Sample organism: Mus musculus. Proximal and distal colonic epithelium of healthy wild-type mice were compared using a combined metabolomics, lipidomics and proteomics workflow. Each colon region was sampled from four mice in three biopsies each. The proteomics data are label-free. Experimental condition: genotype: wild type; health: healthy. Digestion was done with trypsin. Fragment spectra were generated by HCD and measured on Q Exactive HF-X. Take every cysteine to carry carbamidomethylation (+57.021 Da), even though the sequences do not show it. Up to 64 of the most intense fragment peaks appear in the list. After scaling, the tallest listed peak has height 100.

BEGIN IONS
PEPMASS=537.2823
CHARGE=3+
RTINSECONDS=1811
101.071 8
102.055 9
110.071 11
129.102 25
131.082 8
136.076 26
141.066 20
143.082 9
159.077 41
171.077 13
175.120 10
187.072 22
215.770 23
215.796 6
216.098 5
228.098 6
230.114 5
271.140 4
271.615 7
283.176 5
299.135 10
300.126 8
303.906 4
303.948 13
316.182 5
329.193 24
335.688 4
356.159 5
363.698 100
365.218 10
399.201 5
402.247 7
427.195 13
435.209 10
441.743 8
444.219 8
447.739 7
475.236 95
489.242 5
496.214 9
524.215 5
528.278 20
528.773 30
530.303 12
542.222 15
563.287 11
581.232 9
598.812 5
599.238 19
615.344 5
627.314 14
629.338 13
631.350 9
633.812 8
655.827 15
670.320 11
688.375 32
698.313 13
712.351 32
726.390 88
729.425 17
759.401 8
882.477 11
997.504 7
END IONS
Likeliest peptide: KKDTAASGYGTQNIR
Assignment confidence: 90%
Mods: none
Elemental formula: C67H112N22O24
Calculated monoisotopic mass: 1608.8220 Da
Precursor mass error: +1.9 ppm
Taxon: Mus musculus
Precursor neutral mass: 1608.825 Da
Stretches of unproven order: D3-A6, S7-G8, N13-I14
Peak identities: {"imm Q": 101.071, "b2++": 129.102, "imm Y": 136.076, "y1": 175.120, "y5++": 316.182, "y6-H2O++": 335.688, "y3": 402.247, "y9-H2O++": 489.242, "y4": 530.303, "b6": 615.344, "y5": 631.350, "y6": 688.375, "b8": 759.401}